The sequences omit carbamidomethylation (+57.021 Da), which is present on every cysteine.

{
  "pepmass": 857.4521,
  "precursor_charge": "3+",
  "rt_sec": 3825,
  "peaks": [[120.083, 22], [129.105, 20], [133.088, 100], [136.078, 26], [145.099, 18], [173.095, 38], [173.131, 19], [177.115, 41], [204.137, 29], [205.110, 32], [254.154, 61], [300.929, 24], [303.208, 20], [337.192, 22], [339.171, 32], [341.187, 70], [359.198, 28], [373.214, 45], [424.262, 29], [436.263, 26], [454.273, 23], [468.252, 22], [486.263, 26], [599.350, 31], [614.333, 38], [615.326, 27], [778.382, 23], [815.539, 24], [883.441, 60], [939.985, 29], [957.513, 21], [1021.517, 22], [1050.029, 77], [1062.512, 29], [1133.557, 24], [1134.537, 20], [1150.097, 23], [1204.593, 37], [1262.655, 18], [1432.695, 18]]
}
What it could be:
1) ATVSIGYIGLYEVAAHFYGANPEK, almost certain
Elemental formula: C120H176N28O35
Calculated monoisotopic mass: 2569.2853 Da
Matched intensity: 54%
Backbone bonds with an ion: 13 of 23
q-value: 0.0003
Protein: Anaerobic ribonucleoside-triphosphate reductase (nrdD, A0A291BWD3)
Precursor neutral mass: 2569.334 Da
Residues whose order the peaks leave open: A1-T2, G9-Y11, E12-V13, H16-F17, Y18-N21, P22-K24
Fragment ions: imm. F 120.083 | y1-H2O 129.105 | imm. Y 136.078 | a2 145.099 | b2 173.095 | b3-H2O 254.154 | b4-H2O 341.187 | b4 359.198 | y3 373.214 | b5-H2O 454.273 | y7 778.382 | y16(2+) 883.441 | y17(2+) 939.985 | y18(2+) 1021.517 | y19(2+) 1050.029 | y9 1062.512 | y10 1133.557 | y21(2+) 1150.097 | y11 1204.593 | y13 1432.695

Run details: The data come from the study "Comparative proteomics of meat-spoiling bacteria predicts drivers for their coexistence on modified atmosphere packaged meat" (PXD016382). Sample conditions: material: bacterial cells; medium: meat simulation medium; time: exponential growth phase. Digest: trypsin. Recorded with HCD fragmentation (instrument: Q Exactive HF-X).